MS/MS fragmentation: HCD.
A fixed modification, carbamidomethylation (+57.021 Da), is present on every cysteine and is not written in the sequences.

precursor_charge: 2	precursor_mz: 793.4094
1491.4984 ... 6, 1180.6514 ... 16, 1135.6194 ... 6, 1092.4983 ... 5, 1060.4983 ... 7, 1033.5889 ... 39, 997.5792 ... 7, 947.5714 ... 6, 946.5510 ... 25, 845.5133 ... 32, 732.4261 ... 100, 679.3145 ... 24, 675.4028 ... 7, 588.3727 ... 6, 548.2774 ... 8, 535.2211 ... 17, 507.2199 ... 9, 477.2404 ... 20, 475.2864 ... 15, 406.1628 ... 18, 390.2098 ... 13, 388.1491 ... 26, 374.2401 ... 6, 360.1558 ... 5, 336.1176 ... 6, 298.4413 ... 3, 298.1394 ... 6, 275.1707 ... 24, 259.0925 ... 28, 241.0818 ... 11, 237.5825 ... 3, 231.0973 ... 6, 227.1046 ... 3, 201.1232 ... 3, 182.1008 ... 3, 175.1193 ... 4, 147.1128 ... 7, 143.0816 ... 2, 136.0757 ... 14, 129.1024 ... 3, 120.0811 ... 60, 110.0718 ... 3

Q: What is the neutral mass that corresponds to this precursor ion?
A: First m/z − 1.00728, then × 2: 1584.804 Da.

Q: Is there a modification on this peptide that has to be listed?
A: No modifications to list.

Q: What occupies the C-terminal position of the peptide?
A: Lysine [K].

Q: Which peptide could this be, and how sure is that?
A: EEFFSTLGSLTVGAK (0.99)

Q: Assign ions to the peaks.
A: 732.4261 = y8 | 120.0811 = Imm-F | 1033.5889 = y11 | 845.5133 = y9 | 259.0925 = b2 | 388.1491 = b3-H2O | 946.5510 = y10 | 275.1707 = y3 | 406.1628 = b3 | 535.2211 = b4-H2O | 1180.6514 = y12 | 475.2864 = y5 | 241.0818 = b2-H2O | 147.1128 = y1 | 675.4028 = y7 | 231.0973 = a2 | 588.3727 = y6 | 374.2401 = y4 | 201.1232 = y2-NH3 | 129.1024 = y1-H2O

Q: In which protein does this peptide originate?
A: Rho GTPase-activating protein 22 (ARHGAP22, Q7Z5H3), residues 678 to 692.

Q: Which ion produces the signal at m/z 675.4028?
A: That's y7 at m/z 675.4028, in other words the last 7 residues (SLTVGAK), charge 1+.